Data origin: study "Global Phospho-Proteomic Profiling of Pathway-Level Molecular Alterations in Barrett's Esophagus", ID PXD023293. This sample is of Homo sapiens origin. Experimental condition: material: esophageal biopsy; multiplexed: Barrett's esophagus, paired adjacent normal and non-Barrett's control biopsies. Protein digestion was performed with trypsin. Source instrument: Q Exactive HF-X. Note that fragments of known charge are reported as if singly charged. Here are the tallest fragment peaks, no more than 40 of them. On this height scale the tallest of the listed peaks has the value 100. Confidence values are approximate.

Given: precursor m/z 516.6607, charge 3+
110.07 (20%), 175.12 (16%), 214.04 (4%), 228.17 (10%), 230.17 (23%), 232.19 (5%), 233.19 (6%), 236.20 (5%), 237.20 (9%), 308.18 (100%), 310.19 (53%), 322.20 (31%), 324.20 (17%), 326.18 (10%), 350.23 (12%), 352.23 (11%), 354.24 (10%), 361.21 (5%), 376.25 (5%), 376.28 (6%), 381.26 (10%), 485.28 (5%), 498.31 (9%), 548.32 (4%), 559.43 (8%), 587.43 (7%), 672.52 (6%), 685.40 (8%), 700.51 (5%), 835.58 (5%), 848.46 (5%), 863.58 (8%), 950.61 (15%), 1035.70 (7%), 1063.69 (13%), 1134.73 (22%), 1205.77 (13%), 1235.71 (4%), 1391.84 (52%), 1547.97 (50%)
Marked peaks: 175.12: y1 +R; 485.28: y5; 685.40: y7 +SI; 848.46: y8 +Y; 587.43: b1 +(+229.16)-K(+229.16); 700.51: b2 +L; 863.58: b3 +Y; 950.61: b4 +S; 1063.69: b5 +I; 1134.73: b6 +A; 1205.77: b7 +A; 326.18: y3-NH3; 559.43: a1; 672.52: a2; 835.58: a3; 1035.70: a5; 1547.97: precursor; 230.17: whole tag
Peptide candidates: {"(+229.16)-K(+229.16)LYSIAAPAR": "99%"}
Molecular formula: C66[13C]8H124N16[15N]2O17; Calculated monoisotopic mass: 1546.9601 Da; Error: +0.1 ppm; Intensity explained: 37%; Backbone bonds with an ion: 8 of 9; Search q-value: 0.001; Source protein: Lysophosphatidylserine lipase ABHD12 (ABHD12, Q8N2K0); Protein's organism: Homo sapiens